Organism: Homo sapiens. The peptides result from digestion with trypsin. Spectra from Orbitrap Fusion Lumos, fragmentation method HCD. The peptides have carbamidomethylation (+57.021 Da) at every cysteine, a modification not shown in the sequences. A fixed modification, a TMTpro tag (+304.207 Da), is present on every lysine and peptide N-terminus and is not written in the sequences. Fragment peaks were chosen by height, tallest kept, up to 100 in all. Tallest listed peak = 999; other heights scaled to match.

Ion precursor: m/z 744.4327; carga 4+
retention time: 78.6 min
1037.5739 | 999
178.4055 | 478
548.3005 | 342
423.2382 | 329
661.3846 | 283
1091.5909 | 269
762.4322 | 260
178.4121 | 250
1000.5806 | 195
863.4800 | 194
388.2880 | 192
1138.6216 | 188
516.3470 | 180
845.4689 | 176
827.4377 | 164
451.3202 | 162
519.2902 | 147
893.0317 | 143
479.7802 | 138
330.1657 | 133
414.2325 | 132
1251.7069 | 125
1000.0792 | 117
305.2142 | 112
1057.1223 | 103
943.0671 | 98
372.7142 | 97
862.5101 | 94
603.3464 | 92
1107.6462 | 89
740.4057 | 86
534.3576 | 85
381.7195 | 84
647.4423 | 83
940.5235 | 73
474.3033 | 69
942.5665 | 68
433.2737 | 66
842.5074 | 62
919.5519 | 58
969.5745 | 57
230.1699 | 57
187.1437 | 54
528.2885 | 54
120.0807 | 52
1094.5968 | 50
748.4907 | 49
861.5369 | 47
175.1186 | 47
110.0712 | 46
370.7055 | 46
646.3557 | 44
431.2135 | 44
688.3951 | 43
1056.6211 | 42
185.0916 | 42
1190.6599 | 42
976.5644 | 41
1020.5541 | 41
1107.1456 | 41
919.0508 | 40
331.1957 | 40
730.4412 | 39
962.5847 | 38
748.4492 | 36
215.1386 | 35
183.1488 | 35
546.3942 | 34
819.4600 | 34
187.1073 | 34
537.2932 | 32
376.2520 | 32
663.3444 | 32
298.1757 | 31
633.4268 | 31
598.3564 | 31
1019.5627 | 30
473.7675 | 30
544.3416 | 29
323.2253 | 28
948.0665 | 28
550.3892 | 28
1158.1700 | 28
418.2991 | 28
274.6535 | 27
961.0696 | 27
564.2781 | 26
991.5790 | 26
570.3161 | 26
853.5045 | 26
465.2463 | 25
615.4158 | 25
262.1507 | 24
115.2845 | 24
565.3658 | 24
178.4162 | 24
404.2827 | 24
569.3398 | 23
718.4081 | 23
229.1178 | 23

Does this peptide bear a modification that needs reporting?
The answer is no.

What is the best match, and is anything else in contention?
1. QDLTTLDVTKLTPLSHEVISR (confidence 0.99)

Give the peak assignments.
- imm H, 110.0712
- y_1, 175.1186
- int. LT-CO, 187.1437
- int. LT, 215.1386
- int. DL, 229.1178
- y_2, 262.1507
- int. PLS, 298.1757
- cleaved tag, 305.2142
- int. DLT, 330.1657
- y_6(2+), 370.7055
- int. DLTT, 431.2135
- b_1, 433.2737
- y_4, 474.3033
- int. TK-H2O, 516.3470
- y_9(2+), 519.2902
- int. TK, 534.3576
- int. KL, 546.3942
- b_2, 548.3005
- int. PLSHE, 564.2781
- y_5, 603.3464
- int. VTK-H2O, 615.4158
- int. VTK, 633.4268
- int. TKL, 647.4423
- b_3, 661.3846
- int. PLSHEV, 663.3444
- y_6, 740.4057
- int. DVTK, 748.4492
- int. TKLT, 748.4907
- b_4, 762.4322
- y_7, 827.4377
- y_12(2+), 842.5074
- b_5-H2O, 845.4689
- b_10-H2O(2+), 853.5045
- b_10(2+), 862.5101
- b_5, 863.4800
- y_13(2+), 893.0317
- b_11(2+), 919.0508
- b_11(2+) M+1, 919.5519
- y_8, 940.5235
- y_14(2+), 942.5665
- y_14(2+) M+1, 943.0671
- b_12-NH3(2+), 961.0696
- b_12(2+), 969.5745
- b_6, 976.5644
- y_15(2+), 1000.0792
- y_15(2+) M+1, 1000.5806
- y_9-H2O, 1019.5627
- y_9-NH3, 1020.5541
- y_9, 1037.5739
- y_16(2+), 1056.6211
- y_16(2+) M+1, 1057.1223
- b_7, 1091.5909
- y_17(2+), 1107.1456
- y_17(2+) M+1, 1107.6462
- y_10, 1138.6216
- b_8, 1190.6599
- y_11, 1251.7069

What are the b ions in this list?
b1, b2, b3, b4, b5, b6, b7, b8, b10, b11 and b12.

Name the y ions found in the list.
y1, y2, y4, y5, y6, y7, y8, y9, y10, y11, y12, y13, y14, y15, y16 and y17.

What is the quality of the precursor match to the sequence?
The computed m/z is 744.4322; the error is therefore +0.7 ppm.

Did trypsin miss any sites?
Count: 1. Location: after K10.